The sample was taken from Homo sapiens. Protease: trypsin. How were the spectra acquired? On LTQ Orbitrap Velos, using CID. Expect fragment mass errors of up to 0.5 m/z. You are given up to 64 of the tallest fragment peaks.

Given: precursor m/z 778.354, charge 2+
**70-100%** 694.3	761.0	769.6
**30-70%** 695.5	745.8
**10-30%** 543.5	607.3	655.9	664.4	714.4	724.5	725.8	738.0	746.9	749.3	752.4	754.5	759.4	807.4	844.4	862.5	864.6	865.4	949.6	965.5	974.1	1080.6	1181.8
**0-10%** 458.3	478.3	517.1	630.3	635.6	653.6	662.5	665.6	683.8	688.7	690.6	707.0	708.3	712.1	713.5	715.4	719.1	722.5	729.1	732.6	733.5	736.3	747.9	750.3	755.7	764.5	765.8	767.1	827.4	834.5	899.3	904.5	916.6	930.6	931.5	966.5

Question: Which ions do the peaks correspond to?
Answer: y(5) = 607.3 | y(6) = 694.3 | y(7) = 807.4 | y(8) = 864.6 | y(9) = 965.5 | y(10) = 1080.6 | y(11) = 1181.8 | b(7) = 749.3 | b(8) = 862.5 | b(9) = 949.6 | b(4)-H2O = 458.3 | b(8)-H2O = 844.4 | a(6) = 664.4 | prec-H2O^2 = 769.6 | b(7)+i = 750.3 | y(8)+i = 865.4 | y(9)+i = 966.5

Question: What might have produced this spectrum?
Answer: INM[Oxidation]TDTGISPM[Oxidation]STR
P(correct): 0.99

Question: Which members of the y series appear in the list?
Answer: y5, y6, y7, y8, y9, y10 and y11.

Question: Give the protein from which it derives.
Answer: Sarcoma antigen 1 (SAGE1, Q9NXZ1), residues 230 to 243.

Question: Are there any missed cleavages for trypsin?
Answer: Zero.